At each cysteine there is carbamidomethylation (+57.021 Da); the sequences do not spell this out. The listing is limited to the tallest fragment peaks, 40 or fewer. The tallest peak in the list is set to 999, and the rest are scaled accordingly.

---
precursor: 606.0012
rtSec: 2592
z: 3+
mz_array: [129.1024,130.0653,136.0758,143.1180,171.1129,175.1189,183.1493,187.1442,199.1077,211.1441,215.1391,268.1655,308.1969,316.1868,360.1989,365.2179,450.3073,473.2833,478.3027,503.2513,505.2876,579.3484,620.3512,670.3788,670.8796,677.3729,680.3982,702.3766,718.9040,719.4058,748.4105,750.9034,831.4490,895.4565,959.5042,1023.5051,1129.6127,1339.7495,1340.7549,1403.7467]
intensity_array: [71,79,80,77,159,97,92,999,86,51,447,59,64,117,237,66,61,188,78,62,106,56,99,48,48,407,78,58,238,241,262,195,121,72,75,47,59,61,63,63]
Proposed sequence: TITPPLGIQM(ox)AGFLGQR - confident, 99%
Monoisotopic mass: 1814.9713 Da | Protein's organism: Coprothermobacter proteolyticus
Fragment annotation: 187.14 = a2; 215.14 = b2; 677.37 = y6; 748.41 = y7; 719.41 = y14-CH4SO^2 isotope; 718.90 = y14-CH4SO^2; 360.20 = y3; 750.90 = y14^2; 473.28 = y4; 171.11 = LG internal; 831.45 = y8-CH4SO; 316.19 = b3; 620.35 = y5; 175.12 = y1; 183.15 = PL-CO internal; 199.11 = TP internal; 478.30 = PPLGI internal; 680.40 = b7; 143.12 = LG-CO internal; 959.50 = y9-CH4SO; 365.22 = PPLG internal; 308.20 = PPL internal; 1403.75 = y13; 1340.75 = y13-CH4SO isotope; 1339.75 = y13-CH4SO; 1129.61 = y11-CH4SO; 268.17 = PLG internal; 702.38 = y13^2; 211.14 = PL internal; 670.88 = y13-CH4SO^2 isotope; 670.38 = y13-CH4SO^2; 1023.51 = y9

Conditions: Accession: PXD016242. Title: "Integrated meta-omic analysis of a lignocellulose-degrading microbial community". The sample: organism: SEM1b microbial consortium (Ruminiclostridium thermocellum, Coprothermobacter proteolyticus, Methanothermobacter thermautotrophicus and others); material: cells from culture; medium: spruce cellulose medium; time: 38 h. The digesting enzyme was trypsin. MS/MS on Q Exactive, fragmentation by HCD.